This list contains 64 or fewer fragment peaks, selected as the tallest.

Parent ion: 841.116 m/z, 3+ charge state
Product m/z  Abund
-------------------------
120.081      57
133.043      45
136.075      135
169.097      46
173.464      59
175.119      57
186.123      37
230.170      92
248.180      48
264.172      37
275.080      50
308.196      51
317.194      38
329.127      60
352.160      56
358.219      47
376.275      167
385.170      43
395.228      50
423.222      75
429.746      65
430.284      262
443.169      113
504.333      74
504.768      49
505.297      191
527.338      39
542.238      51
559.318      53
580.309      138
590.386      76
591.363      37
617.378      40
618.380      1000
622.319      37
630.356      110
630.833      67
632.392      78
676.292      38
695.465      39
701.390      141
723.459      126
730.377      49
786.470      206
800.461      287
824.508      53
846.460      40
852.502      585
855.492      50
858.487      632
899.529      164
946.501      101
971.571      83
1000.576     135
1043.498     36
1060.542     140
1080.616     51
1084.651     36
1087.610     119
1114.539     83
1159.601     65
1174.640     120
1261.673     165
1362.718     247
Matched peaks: 175.12: y1 +R | 317.19: y3 +AA | 559.32: y5 +LE | 630.36: y6 +A | 701.39: y7 +A | 800.46: y8 +V | 899.53: y9 +V | 1000.58: y10 +T | 1087.61: y11 +S | 1174.64: y12 +S | 1261.67: y13 +S | 1362.72: y14 +T | 505.30: b3 +[+229.1629]-GFA | 618.38: b4 +I | 786.47: b6 +PA | 946.50: b7 +C[+57.0215] | 1060.54: b8 +N | 1159.60: b9 +V | 590.39: a4 | 169.10: internal PA | 275.08: internal C[+57.0215]N | 329.13: internal PAC[+57.0215] | 443.17: internal PAC[+57.0215]N | 542.24: internal PAC[+57.0215]NV | 120.08: immonium F | 133.04: immonium C(cam) | 230.17: whole tag
Suggested sequence: [+229.1629]-GFAIPAC[+57.0215]NVTSSSTVVAALEAAR
Chance of being right: 0.99
Mods: a TMT 6/10/11-plex tag on the N-terminus and carbamidomethylation on C7
Molecular formula: C106[13C]4H182N29[15N]O35S
Intensity explained: 52%
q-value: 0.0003
Protein match: Fructose-bisphosphate aldolase (CTHT_0050360, G0SD09)
Residues the ladder does not order: G1-A3, P5-A6, L19-E20

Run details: The sample under study is from Thermochaetoides thermophila. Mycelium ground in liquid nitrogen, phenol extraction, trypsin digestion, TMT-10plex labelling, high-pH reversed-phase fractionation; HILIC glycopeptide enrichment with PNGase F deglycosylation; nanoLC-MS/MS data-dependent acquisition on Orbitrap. Sample conditions: strain: CGMCC 3.17990; material: mycelium; medium: CCM medium; time: 3 days growth; temperature: 30, 50 and 55 °C mixed in one TMT set; fraction: 7. Proteolysis: trypsin. Instrument and fragmentation method: Q Exactive Plus, HCD.